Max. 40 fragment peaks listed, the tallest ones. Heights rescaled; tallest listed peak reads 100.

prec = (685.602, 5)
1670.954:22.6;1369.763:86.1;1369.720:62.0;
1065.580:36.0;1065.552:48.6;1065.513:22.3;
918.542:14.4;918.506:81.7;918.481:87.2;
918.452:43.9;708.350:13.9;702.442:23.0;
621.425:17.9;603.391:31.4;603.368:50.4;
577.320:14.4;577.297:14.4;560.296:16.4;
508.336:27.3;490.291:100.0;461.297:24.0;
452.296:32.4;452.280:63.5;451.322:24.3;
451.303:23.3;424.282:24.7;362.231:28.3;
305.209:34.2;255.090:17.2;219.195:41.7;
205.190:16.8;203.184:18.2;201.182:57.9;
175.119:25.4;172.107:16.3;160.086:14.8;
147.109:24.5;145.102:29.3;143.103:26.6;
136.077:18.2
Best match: [iTRAQ8plex]-GQIVLELTYK[iTRAQ8plex]PFK[iTRAQ8plex]EEDIGK[iTRAQ8plex]
Confidence: 90%
Runners-up: none found
Formula: C130[13C]28H259N35[15N]4O43
Monoisotopic mass: 3423.0100 Da
Matched intensity: 25%
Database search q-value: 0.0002
Protein match: Synaptotagmin (Ahy_A03g016421, A0A445E374)
Location: 380-398
Observed mass: 3422.974 Da
Fragment assignments: 136.077 = Imm-Y, 305.209 = cleaved tag, 362.231 = b1, 451.322 = y1, 490.291 = b2, 508.336 = y2, 603.368 = b3, 621.425 = y3, 702.442 = b4, 1670.954 = y9

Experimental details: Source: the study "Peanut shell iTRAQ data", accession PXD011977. Taxon: Arachis hypogaea. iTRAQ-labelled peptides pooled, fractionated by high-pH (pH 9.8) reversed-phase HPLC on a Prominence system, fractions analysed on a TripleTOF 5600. Experimental condition: run type: fraction series; material: shell; extract: high-pH reversed-phase peptide fraction; itraq channels: mixed treatment conditions. Proteins were subjected to digestion with trypsin. Analysis was carried out on TripleTOF 5600.